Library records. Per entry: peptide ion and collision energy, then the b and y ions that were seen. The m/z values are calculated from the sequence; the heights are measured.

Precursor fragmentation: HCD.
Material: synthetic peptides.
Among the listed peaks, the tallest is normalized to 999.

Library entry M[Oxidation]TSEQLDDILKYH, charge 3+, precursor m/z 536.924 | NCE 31
156.0768 999 y1
249.0903 110 b2
280.6632 20 y4++
319.1401 150 y2
337.2052 60 y5++
394.7187 60 y6++
447.2350 110 y3
452.2322 120 y7++
508.7742 90 y8++
560.3191 200 y4
572.8035 70 y9++
593.2236 60 b5
637.3248 50 y10++
673.4032 60 y5
680.8408 210 y11++
731.3646 70 y12++
788.4301 70 y6
903.4570 130 y7
1016.5411 50 y8

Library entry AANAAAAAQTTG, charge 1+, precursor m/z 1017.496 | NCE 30
257.1244 198 b3
328.1616 637 b4
399.1987 615 b5
470.2358 999 b6
541.2729 933 b7
612.3100 626 b8

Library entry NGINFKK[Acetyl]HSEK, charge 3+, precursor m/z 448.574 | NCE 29
147.1128 410 y1
172.0717 270 b2
250.6268 20 y4++
276.1554 30 y2
285.1557 130 b3
335.6796 40 y5++
363.1874 180 y3
399.7271 80 y6++
473.2613 350 y7++
500.2463 170 y4
530.2827 999 y8++
586.8248 300 y9++
615.3355 739 y10++
670.3519 230 y5
798.4468 150 y6
945.5153 80 y7

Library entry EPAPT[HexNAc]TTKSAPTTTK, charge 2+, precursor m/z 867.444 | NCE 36
147.1128 240 y1
227.1026 120 b2
248.1605 400 y2
349.2082 270 y3
450.2558 80 y4
547.3086 999 y5
618.3457 230 y6
705.3777 769 y7
833.4727 360 y8
934.5204 430 y9
1035.5681 529 y10

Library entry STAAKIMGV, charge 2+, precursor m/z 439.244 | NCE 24
118.0863 60 y1
175.1077 160 y2
189.0870 420 b2
260.1241 40 b3
306.1482 40 y3
331.1612 20 b4
345.2044 50 y7++
380.7047 10 b8++
395.7282 70 y8++
419.2323 20 y4
459.2562 10 b5
547.3272 110 y5
572.3402 90 b6
618.3643 320 y6
689.4014 999 y7
703.3807 130 b7
760.4022 90 b8
790.4492 20 y8

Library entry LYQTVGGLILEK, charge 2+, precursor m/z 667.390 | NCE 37
147.1128 300 y1
276.1554 360 y2
277.1547 340 b2
389.2395 799 y3
405.2133 130 b3
502.3235 360 y4
506.2609 60 b4
615.4076 80 y5
672.4291 190 y6
729.4505 999 y7
828.5189 370 y8
929.5666 460 y9
1057.6252 120 y10
1058.6245 40 b10
1220.6885 30 y11

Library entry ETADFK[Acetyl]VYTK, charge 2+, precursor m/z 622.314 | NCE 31
147.1128 330 y1
231.0975 160 b2
248.1605 669 y2
411.2238 999 y3
414.2367 190 y6++
417.1616 20 b4
471.7502 20 y7++
507.2687 20 y8++
510.2922 629 y4
564.2300 10 b5
680.3978 669 y5
734.3356 20 b6
827.4662 539 y6
833.4039 10 b7
942.4931 529 y7
1013.5302 519 y8
1114.5779 50 y9

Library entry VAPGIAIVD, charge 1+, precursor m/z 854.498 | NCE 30
171.1128 50 b2
233.1132 130 y2
268.1656 909 b3
325.1870 200 b4
346.1973 30 y3
417.2344 40 y4
438.2711 440 b5
509.3082 609 b6
622.3923 410 b7
684.3926 999 y7
721.4607 80 b8
755.4298 40 y8